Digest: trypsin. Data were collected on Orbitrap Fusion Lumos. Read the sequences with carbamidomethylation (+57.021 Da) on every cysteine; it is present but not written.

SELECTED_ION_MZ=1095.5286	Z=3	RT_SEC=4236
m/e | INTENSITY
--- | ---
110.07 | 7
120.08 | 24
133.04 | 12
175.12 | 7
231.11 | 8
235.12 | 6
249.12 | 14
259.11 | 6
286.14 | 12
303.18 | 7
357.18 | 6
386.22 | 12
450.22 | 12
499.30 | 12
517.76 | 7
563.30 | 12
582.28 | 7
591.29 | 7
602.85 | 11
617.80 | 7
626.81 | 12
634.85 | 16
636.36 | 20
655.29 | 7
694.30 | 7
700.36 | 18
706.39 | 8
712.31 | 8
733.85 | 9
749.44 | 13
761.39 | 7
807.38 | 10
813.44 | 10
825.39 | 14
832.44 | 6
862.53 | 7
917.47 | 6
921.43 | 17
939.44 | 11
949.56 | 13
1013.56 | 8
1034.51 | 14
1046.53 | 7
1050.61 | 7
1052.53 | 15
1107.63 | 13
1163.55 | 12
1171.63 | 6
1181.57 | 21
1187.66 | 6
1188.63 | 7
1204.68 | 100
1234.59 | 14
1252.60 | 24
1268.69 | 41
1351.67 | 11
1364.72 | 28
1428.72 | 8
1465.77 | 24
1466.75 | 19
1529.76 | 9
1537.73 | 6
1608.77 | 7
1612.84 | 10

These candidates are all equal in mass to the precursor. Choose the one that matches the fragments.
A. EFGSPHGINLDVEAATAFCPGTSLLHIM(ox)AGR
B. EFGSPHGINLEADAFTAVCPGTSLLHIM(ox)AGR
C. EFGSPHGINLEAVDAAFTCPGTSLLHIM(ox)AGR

C
Counting the matched b and y ions gives 18 for A, 20 for B and 25 for C.

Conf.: confident
What each peak is: 175.12: y1 | 303.18: y3 | 450.22: y4 | 563.30: y5 | 700.36: y6 | 813.44: y7 | 1013.56: y9 | 1171.63: y11 | 1268.69: y12 | 634.85: y12^2 | 1428.72: y13 | 1529.76: y14 | 655.29: b6 | 712.31: b7 | 825.39: b8 | 939.44: b9 | 1052.53: b10 | 1181.57: b11 | 591.29: b11^2 | 1252.60: b12 | 626.81: b12^2 | 1351.67: b13 | 733.85: b14^2 | 1537.73: b15 | 1608.77: b16 | 386.22: y4-CH4SO | 499.30: y5-CH4SO | 636.36: y6-CH4SO | 749.44: y7-CH4SO | 862.53: y8-CH4SO | 949.56: y9-CH4SO | 1050.61: y10-CH4SO | 1107.63: y11-CH4SO | 1204.68: y12-CH4SO | 602.85: y12-CH4SO^2 | 1364.72: y13-CH4SO | 1465.77: y14-CH4SO | 1612.84: y15-CH4SO | 259.11: b2-H2O | 694.30: b7-H2O | 807.38: b8-H2O | 921.43: b9-H2O | 1034.51: b10-H2O | 517.76: b10-H2O^2 | 1163.55: b11-H2O | 582.28: b11-H2O^2 | 1234.59: b12-H2O | 617.80: b12-H2O^2 | 249.12: a2 | 235.12: internal PH | 286.14: internal AVD | 357.18: internal NLE | 110.07: Imm-H | 120.08: Imm-F | 133.04: Imm-C(cam)